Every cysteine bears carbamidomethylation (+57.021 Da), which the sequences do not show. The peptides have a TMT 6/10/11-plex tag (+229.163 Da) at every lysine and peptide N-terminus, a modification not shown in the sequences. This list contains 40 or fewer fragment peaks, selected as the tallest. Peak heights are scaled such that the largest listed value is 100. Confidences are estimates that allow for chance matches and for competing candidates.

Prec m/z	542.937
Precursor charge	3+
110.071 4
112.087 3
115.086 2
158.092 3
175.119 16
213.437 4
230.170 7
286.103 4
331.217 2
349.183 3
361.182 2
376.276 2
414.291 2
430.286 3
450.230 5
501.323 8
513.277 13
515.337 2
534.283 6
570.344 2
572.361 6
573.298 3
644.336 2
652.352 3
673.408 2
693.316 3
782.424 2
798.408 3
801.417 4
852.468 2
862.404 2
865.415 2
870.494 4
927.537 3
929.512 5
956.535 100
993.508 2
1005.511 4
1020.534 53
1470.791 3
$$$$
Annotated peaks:
y1	175.119
y3	349.183
y4	450.230
y6	693.316
b1	331.217
b2	430.286
b3	501.323
b4	572.361
b5	673.408
y1-NH3	158.092
Imm-R-NH3	112.087
tag ion	230.170
Ranking:
1. TVAATNM[+15.9949]NETSSR 99%
Modified residues: oxidation on M7; Elemental formula: C61[13C]4H112N19[15N]O26S; Monoisotopic mass: 1625.7882 Da; Share of listed intensity explained: 20%; Cleavages seen: 9 of 12; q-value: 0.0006; Measured neutral mass: 1625.789 Da; Order taken from the database: N6-M7, N8-E9

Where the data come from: The origin of the sample is Homo sapiens. Recorded for this sample: material: esophageal biopsy; multiplexed: Barrett's esophagus, paired adjacent normal and non-Barrett's control biopsies. The proteins were cleaved with trypsin. The instrument was Q Exactive HF-X. Peaks come from MaxQuant's processed lists, in which most multiply charged fragments are given as 1+.